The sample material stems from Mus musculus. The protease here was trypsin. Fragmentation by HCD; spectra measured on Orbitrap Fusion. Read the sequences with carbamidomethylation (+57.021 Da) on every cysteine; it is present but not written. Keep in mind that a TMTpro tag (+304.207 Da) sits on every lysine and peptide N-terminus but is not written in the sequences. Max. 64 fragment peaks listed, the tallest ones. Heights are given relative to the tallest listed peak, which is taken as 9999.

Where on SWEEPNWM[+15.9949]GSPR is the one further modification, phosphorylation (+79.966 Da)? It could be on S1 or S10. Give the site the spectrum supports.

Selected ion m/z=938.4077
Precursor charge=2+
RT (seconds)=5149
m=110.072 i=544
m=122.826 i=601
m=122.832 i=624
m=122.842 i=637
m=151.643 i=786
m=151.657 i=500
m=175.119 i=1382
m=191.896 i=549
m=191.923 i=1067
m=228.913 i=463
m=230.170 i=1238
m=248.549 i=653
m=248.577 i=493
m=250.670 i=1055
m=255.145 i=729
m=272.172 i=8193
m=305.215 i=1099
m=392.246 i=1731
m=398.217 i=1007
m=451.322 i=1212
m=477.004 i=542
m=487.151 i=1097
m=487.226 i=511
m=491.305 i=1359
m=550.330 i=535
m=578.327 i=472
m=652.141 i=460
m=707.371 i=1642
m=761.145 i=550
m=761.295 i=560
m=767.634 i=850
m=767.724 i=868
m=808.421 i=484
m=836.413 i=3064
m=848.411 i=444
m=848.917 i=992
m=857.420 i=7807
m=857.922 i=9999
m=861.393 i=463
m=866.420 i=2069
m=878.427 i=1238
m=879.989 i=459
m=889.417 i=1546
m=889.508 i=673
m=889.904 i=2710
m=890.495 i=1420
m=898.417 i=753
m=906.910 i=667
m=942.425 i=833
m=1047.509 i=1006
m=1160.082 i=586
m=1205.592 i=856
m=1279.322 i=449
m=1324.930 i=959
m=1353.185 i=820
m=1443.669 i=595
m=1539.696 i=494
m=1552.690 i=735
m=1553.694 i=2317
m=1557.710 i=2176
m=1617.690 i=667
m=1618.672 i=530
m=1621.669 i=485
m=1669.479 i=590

b1 at 392.246, b3 at 707.371 and b4 at 836.413 can be matched with the modification on S10, but not with it on S1. S10 is the site: SWEEPNWM[+15.9949]GS[+79.9663]PR.

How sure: confident, 99%
Interpreted peaks: 175.12 = y1, 255.15 = y2-NH3, 272.17 = y2, 305.22 = tag ion, 392.25 = b1, 398.22 = y4-H3PO4, 550.33 = a2, 578.33 = b2, 707.37 = b3, 808.42 = a4, 836.41 = b4, 889.42 = precursor-H3PO4^2, 942.43 = y8-H3PO4, 1047.51 = b6